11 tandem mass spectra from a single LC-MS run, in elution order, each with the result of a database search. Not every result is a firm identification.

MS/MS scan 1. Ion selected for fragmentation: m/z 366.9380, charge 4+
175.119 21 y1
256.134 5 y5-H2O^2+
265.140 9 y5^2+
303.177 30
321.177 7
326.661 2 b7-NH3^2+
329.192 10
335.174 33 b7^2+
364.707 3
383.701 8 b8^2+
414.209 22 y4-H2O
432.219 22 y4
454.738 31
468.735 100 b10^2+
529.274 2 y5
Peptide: GEP[Oxidation]GVRGPP[Oxidation]GPSGP[Oxidation]R (prob. 15%); or GEP[Oxidation]GVRGPP[Oxidation]GP[Oxidation]SGPR (prob. 15%)
Too few site-determining ions to place the modification firmly.
Observed mass: 1463.723 Da

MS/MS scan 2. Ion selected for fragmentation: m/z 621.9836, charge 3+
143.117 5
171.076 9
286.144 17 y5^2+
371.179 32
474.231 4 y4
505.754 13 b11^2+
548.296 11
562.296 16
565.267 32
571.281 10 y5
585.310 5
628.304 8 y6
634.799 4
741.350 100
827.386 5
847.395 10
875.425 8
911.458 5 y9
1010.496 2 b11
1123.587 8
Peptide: RGARGEP[Oxidation]GGVGP[Oxidation]IGPP[Oxidation]GER (prob. 35%)
Observed mass: 1862.929 Da

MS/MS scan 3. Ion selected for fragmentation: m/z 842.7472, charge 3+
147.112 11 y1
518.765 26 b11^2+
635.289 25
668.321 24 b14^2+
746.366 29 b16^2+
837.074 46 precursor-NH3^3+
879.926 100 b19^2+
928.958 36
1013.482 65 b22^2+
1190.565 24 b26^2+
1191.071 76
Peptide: GPRGETGPAGRP[Oxidation]GEVGPP[Oxidation]GPP[Oxidation]GPAGEK (prob. 35%)
Observed mass: 2525.220 Da

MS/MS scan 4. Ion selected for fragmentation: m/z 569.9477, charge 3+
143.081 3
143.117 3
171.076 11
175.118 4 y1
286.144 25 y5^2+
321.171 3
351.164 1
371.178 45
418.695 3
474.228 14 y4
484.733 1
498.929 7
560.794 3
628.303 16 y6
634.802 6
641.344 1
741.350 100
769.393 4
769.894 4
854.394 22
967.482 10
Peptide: GARGEP[Oxidation]GGVGP[Oxidation]IGPP[Oxidation]GER (prob. 30%)
Observed mass: 1706.821 Da

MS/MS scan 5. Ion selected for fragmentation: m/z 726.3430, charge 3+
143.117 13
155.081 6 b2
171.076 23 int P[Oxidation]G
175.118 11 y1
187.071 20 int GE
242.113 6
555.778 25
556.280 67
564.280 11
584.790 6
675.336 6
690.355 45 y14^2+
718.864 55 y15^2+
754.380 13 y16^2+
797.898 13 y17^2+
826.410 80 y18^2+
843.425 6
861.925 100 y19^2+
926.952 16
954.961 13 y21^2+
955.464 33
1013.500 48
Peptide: GPNGEAGSAGPP[Oxidation]GPP[Oxidation]GLRGSP[Oxidation]GSR (prob. 30%)
Observed mass: 2176.007 Da

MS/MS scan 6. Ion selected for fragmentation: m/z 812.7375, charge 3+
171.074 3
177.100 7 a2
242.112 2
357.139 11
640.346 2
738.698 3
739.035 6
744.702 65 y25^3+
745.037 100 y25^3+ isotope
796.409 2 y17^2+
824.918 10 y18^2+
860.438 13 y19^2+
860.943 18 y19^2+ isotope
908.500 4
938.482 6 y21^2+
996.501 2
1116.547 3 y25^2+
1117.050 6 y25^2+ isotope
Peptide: GFP[Oxidation]GADGVAGPKGPAGERGSP[Oxidation]GPAGP[Oxidation]K (prob. 10%); or GFP[Oxidation]GADGVAGPKGPAGERGSP[Oxidation]GP[Oxidation]AGPK (prob. 10%); or GFP[Oxidation]GADGVAGP[Oxidation]KGPAGERGSP[Oxidation]GPAGPK (prob. 10%); or GFP[Oxidation]GADGVAGPKGP[Oxidation]AGERGSP[Oxidation]GPAGPK (prob. 10%)
Too few site-determining ions to place the modification firmly.
Observed mass: 2435.191 Da

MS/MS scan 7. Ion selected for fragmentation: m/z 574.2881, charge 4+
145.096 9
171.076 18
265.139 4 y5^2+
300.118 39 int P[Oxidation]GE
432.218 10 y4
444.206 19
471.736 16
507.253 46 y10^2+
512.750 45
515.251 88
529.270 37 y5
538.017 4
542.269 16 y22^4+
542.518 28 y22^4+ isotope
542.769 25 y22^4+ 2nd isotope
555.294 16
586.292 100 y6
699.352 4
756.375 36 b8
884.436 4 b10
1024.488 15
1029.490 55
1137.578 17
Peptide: GAP[Oxidation]GFRGPAGP[Oxidation]NGIP[Oxidation]GEKGPAGER (prob. 25%)
Observed mass: 2293.123 Da

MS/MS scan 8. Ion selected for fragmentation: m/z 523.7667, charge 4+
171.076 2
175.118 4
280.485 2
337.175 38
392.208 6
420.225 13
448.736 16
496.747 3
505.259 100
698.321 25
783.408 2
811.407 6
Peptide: no reliable match
Observed mass: 2091.038 Da

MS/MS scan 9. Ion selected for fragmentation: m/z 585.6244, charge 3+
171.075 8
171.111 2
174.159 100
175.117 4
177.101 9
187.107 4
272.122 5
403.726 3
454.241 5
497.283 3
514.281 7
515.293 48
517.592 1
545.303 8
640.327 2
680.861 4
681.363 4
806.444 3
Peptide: none found
Observed mass: 1753.851 Da

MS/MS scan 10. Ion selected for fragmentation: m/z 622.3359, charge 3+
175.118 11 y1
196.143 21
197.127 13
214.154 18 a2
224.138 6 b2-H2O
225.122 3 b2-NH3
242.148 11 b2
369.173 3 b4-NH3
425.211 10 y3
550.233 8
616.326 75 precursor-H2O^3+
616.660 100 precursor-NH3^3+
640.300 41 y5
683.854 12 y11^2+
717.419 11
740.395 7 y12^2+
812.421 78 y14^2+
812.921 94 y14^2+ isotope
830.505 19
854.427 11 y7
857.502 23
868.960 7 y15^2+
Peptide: QLGSLQ[Deamidated]RLNTLSQYSR (prob. 50%); or QLGSLQRLN[Deamidated]TLSQYSR (prob. 45%)
Too few site-determining ions to place the modification firmly.
Observed mass: 1863.986 Da

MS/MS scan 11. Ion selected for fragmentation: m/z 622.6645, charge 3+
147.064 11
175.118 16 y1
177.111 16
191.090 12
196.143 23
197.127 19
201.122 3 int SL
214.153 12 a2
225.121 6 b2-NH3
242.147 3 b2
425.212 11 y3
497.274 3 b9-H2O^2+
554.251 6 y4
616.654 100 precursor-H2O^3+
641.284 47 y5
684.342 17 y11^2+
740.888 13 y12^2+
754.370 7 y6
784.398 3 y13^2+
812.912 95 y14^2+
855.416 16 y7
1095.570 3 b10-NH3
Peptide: QLGSLQ[Deamidated]RLNTLSQ[Deamidated]YSR (prob. 55%); or QLGSLQRLN[Deamidated]TLSQ[Deamidated]YSR (prob. 40%)
Too few site-determining ions to place the modification firmly.
Observed mass: 1864.972 Da

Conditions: The material is from Homo sapiens. Calculus demineralized in EDTA, SP3 protocol (GuHCl, TCEP, CAA, magnetic beads), trypsin digestion, C18 StageTip desalting; nanoACQUITY C18 HSS T3 nanoLC, Q Exactive DDA top-12 HCD, positive mode. Experimental condition: extract: SP3 protein extraction, tryptic peptides. The peptides come from proteins digested with trypsin. Measured on Q Exactive.